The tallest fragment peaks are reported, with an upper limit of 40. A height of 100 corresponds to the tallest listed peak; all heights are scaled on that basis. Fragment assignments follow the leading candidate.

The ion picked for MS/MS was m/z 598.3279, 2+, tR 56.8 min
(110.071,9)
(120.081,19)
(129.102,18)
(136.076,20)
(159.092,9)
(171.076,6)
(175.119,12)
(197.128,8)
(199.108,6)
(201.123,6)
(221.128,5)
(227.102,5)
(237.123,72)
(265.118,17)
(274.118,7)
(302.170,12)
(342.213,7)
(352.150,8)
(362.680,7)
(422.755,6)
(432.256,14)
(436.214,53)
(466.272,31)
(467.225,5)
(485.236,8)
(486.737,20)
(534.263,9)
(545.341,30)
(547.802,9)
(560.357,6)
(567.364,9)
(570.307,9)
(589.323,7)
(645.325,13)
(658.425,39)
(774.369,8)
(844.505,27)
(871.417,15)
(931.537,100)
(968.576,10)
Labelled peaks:
- 175.119: y1 +R
- 432.256: y3 +KE
- 545.341: y4 +L
- 658.425: y5 +L
- 844.505: y6 +W
- 422.755: y6^2
- 931.537: y7 +S
- 466.272: y7^2
- 547.802: y8^2 +Y
- 265.118: b2 +TY
- 352.150: b3 +S
- 237.123: a2
- 589.323: p-H2O^2
- 274.118: int(SW)
- 136.076: imm Y
- 159.092: imm W
Leading candidate: TYSWLLKER, probability 0.99
Modifications: none
Calculated monoisotopic mass: 1194.6397 Da
Mass error: +1.3 ppm
Matched intensity: 60%
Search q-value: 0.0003
Organism: Homo sapiens
Observed mass: 1194.641 Da

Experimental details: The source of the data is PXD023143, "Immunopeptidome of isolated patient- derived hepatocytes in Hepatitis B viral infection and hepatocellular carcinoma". The sample analysed here came from Homo sapiens. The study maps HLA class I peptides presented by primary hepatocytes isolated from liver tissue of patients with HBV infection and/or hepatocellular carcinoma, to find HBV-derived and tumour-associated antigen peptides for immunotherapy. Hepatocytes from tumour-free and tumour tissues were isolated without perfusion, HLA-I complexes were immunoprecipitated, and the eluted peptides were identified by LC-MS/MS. Conditions of this sample: extract: HLA-I bound peptides (immunoprecipitation). The peptides were measured without protease digestion. Mass spectrometer: Orbitrap Fusion Lumos. Fragmentation method: HCD.